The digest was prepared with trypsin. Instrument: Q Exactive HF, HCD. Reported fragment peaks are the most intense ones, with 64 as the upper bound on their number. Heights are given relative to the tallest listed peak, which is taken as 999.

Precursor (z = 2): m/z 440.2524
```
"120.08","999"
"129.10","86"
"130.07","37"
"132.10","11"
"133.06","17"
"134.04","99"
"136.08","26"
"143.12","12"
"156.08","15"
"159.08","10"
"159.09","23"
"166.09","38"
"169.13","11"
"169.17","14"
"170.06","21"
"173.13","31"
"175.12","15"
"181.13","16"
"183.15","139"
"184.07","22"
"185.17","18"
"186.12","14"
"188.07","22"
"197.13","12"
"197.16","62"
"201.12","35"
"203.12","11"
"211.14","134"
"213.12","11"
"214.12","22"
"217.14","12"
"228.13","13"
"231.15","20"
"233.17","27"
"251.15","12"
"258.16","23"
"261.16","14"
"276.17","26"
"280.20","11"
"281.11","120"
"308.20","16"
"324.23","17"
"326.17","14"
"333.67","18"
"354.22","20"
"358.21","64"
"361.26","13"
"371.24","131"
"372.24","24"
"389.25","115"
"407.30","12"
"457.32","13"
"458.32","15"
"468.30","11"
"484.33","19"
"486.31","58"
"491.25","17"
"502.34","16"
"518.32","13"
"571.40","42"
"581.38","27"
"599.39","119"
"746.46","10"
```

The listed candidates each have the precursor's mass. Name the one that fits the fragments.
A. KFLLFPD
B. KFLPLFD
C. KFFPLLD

Best fit: B
Matches (b and y ions) = 6 for A, 8 for B and 3 for C.

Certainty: 90%
Matched peaks:
F immonium: 120.08
y1: 134.04
int. LP-CO: 183.15
int. LP: 211.14
int. FL-CO: 233.17
b2-H2O: 258.16
int. FL: 261.16
b2: 276.17
y2: 281.11
int. LPL: 324.23
int. FLP: 358.21
a3: 361.26
b3-H2O: 371.24
b3: 389.25
a4: 458.32
b4-H2O: 468.30
b4: 486.31
y4: 491.25
a5: 571.40
b5-H2O: 581.38
b5: 599.39
b6: 746.46